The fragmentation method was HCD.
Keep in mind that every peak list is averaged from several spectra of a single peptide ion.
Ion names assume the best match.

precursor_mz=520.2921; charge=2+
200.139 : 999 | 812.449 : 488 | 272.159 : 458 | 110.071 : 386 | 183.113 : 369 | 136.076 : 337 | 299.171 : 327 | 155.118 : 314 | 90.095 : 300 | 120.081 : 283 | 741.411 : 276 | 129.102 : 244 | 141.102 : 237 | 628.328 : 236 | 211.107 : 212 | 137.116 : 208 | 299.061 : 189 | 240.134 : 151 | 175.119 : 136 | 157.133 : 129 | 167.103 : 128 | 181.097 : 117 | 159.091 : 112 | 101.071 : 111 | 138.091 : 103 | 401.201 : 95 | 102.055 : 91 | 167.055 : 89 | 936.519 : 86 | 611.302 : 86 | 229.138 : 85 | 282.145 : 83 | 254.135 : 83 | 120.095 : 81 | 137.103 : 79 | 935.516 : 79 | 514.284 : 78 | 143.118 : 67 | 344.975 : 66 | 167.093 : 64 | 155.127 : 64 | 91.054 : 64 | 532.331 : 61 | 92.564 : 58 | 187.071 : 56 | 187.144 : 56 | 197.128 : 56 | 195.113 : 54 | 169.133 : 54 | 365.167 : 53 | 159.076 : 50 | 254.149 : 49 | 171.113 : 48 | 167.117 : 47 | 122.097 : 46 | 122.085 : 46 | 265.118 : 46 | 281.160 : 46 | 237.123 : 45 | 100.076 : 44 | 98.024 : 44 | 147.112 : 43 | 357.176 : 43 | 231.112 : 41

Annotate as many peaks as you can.
272.16 (y2) | 401.20 (y3) | 514.28 (y4) | 628.33 (y5) | 741.41 (y6) | 812.45 (y7) | 299.17 (b3) | 167.12 (y1-H2O) | 254.15 (y2-H2O) | 611.30 (y5-NH3) | 211.11 (b2-NH3) | 281.16 (b3-H2O) | 282.15 (b3-NH3) | 200.14 (a2) | 357.18 (internal NIE) | 102.06 (imm E)

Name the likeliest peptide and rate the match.
NLALNIESR[Label:13C(6)15N(4)] 99%

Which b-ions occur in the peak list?
b3.

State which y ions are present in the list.
y2, y3, y4, y5, y6 and y7.

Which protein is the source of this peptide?
6-phosphogluconate dehydrogenase, decarboxylating (gnd, P00350), residues 17 to 25.

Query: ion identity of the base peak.
For m/z 200.139, the assignment is a2: the first 2 residues (NL), charge 1+, minus CO.